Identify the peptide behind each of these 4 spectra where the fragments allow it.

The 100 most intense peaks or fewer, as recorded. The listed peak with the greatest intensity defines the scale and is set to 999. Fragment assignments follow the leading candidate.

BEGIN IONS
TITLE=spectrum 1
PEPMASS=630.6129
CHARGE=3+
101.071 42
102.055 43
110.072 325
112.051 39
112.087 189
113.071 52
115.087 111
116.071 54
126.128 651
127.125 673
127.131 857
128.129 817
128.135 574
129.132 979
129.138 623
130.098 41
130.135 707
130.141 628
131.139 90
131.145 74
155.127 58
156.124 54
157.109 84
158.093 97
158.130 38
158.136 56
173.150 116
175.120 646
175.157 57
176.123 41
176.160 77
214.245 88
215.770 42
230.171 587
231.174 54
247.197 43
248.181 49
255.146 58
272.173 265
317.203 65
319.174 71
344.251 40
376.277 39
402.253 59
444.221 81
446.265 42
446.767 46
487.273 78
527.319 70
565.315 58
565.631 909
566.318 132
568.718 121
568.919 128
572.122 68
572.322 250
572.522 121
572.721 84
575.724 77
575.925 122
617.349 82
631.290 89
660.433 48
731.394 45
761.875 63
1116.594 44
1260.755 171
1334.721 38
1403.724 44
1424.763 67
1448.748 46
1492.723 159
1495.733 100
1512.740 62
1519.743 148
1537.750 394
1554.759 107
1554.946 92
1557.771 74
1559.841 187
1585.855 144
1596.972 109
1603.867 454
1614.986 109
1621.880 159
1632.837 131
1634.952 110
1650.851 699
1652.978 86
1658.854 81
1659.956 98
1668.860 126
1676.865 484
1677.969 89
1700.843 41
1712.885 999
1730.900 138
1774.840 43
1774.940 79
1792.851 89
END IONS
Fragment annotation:
reporter ion	129.132
reporter ion	127.131
reporter ion	128.129
reporter ion	130.135
reporter ion	127.125
reporter ion	126.128
y1	175.120
reporter ion	130.141
reporter ion	129.138
intact tag	230.171
reporter ion	128.135
immonium R-NH3	112.087
y1-NH3	158.093
reporter ion	131.139
y1-H2O	157.109
b3-H3PO4	487.273
reporter ion	131.145
y3	319.174
b1	317.203
intact tag iso1	231.174
y6(2+) iso1	446.767
y6(2+)	446.265
immonium Q	101.071
y1 iso1	176.123
Best match: (tmt)-STS(ph)SC(cam)S(ph)SK(tmt)QGSR (long shot) or (tmt)-STS(ph)S(ph)C(cam)SSK(tmt)QGSR (long shot) or (tmt)-ST(ph)SSC(cam)S(ph)SK(tmt)QGSR (long shot) or (tmt)-ST(ph)SS(ph)C(cam)SSK(tmt)QGSR (long shot)
The fragments leave the site open.

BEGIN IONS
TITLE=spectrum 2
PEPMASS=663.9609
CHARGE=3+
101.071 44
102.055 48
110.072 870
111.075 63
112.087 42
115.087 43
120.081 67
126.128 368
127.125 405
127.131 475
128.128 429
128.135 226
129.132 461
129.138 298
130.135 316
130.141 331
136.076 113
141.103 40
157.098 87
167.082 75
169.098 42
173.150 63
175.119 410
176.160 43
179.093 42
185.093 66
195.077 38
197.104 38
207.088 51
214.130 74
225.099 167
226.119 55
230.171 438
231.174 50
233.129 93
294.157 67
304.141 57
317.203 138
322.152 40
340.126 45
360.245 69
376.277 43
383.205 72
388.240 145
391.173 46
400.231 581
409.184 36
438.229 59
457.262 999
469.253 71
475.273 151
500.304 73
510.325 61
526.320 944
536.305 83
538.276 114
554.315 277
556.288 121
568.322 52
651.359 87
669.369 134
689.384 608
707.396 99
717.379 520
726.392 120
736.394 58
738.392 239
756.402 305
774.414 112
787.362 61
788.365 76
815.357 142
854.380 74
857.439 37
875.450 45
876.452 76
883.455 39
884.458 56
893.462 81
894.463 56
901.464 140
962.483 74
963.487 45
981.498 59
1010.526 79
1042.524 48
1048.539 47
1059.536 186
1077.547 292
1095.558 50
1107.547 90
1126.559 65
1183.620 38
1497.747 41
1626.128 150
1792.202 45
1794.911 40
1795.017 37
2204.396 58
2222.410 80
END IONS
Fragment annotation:
b3-H3PO4	457.262
immonium H	110.072
y3	400.231
b5-H3PO4	717.379
reporter ion	127.131
reporter ion	129.132
intact tag	230.171
reporter ion	128.128
y1	175.119
reporter ion	127.125
reporter ion	126.128
reporter ion	130.141
reporter ion	130.135
y7-H3PO4	756.402
reporter ion	129.138
y10-H3PO4	1077.547
b4-H3PO4	554.315
reporter ion	128.135
internal-SH	225.099
b2	388.240
b5	815.357
b7-H3PO4	901.464
b1	317.203
y6-H3PO4	669.369
y5-H3PO4	556.288
immonium Y	136.076
internal-PS-CO	157.098
y8-H3PO4	893.462
internal-PS-H2O	167.082
y7	854.380
y3-NH3	383.205
y4-H3PO4	469.253
a2	360.245
internal-PS	185.093
immonium H iso1	111.075
a5	787.362
internal-PSH-H2O	304.141
y8-H3PO4 iso1	894.463
internal-PQ	226.119
internal-SH-H2O	207.088
intact tag iso1	231.174
immonium Q	101.071
immonium R-NH3	112.087
internal-PSH	322.152
internal-SH-CO	197.104
internal-PSHS	409.184
Best match: (tmt)-SAS(ph)PYPSHSLSS(ph)PQR (very likely)
Mods: a TMT 6/10/11-plex tag on the N-terminus, phosphorylation on S3 and phosphorylation on S12
Explained intensity: 66%

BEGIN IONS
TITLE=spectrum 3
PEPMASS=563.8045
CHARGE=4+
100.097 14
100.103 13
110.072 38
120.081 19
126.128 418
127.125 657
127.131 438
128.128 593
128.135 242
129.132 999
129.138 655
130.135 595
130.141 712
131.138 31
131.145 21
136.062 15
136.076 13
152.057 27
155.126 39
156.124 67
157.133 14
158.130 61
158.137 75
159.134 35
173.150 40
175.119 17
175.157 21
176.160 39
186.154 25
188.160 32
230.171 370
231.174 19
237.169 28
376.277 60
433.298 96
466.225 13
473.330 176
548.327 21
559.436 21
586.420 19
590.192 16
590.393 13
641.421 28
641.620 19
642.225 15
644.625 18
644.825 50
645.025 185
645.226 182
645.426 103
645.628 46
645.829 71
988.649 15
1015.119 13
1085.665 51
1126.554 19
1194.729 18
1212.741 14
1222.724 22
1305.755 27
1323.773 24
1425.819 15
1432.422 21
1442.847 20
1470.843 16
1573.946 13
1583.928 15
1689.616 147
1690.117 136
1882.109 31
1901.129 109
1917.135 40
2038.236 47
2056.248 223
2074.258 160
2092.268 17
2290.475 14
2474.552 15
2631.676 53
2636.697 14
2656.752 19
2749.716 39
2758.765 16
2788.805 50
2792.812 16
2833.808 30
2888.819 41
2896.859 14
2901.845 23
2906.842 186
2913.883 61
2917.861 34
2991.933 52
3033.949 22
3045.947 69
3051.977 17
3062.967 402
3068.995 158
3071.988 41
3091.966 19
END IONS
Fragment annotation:
reporter ion	129.132
reporter ion	130.141
reporter ion	127.125
reporter ion	129.138
reporter ion	130.135
reporter ion	128.128
reporter ion	127.131
reporter ion	126.128
intact tag	230.171
reporter ion	128.135
y2	473.330
y1	376.277
immonium H	110.072
reporter ion	131.138
y2(2+)	237.169
reporter ion	131.145
immonium F	120.081
y3	586.420
intact tag iso1	231.174
Best match: (tmt)-GFS(ph)RK(tmt)S(ph)HTFLPK(tmt) (toss-up) or (tmt)-GFSRK(tmt)S(ph)HT(ph)FLPK(tmt) (long shot) or (tmt)-GFS(ph)RK(tmt)SHT(ph)FLPK(tmt) (long shot)
The fragments leave the site open.

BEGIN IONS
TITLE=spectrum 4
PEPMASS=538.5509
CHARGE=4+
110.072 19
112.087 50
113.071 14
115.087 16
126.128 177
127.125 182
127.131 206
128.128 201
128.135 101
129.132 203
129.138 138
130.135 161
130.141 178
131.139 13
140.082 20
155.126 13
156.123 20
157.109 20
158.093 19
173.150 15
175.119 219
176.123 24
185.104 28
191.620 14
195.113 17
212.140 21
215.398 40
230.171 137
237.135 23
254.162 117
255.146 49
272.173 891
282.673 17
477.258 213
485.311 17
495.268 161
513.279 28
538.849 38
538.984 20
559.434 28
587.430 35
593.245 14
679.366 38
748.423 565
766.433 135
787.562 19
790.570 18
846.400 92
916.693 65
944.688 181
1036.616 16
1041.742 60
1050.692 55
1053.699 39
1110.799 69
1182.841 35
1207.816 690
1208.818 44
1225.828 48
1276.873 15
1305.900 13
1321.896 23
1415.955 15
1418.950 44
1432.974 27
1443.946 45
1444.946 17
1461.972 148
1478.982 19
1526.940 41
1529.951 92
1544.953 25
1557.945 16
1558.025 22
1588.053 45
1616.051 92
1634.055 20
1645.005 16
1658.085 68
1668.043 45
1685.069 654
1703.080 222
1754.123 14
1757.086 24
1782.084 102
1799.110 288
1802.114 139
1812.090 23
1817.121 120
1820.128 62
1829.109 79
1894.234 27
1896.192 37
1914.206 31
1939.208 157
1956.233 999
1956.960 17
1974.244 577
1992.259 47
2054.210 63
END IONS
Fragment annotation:
y2	272.173
b5-H3PO4	1207.816
y7-H3PO4	748.423
y1	175.119
reporter ion	127.131
reporter ion	129.132
reporter ion	128.128
reporter ion	127.125
b2	944.688
reporter ion	130.141
reporter ion	126.128
reporter ion	130.135
y5-H3PO4	495.268
reporter ion	129.138
intact tag	230.171
y2-H2O	254.162
reporter ion	128.135
y7	846.400
a2	916.693
b3	1041.742
immonium R-NH3	112.087
y2-NH3	255.146
b5-H3PO4 iso1	1208.818
b1	587.430
a1	559.434
y1 iso1	176.123
b8-H3PO4	1558.025
y1-H2O	157.109
y1-NH3	158.093
y5	593.245
reporter ion	131.139
Best match: (tmt)-K(tmt)K(tmt)PPS(ph)PRPGS(ph)PR (near certain)
Mods: a TMT 6/10/11-plex tag on the N-terminus, a TMT 6/10/11-plex tag on K1, a TMT 6/10/11-plex tag on K2, phosphorylation on S5 and phosphorylation on S10
Explained intensity: 47%

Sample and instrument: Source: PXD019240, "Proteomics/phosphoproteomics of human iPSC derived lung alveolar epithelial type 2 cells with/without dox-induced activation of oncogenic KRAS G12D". The sample was obtained from Homo sapiens. The peptides result from digestion with trypsin. Run on Q Exactive HF-X. Where isotope peaks gave a fragment's charge, it was converted to its singly charged m/z.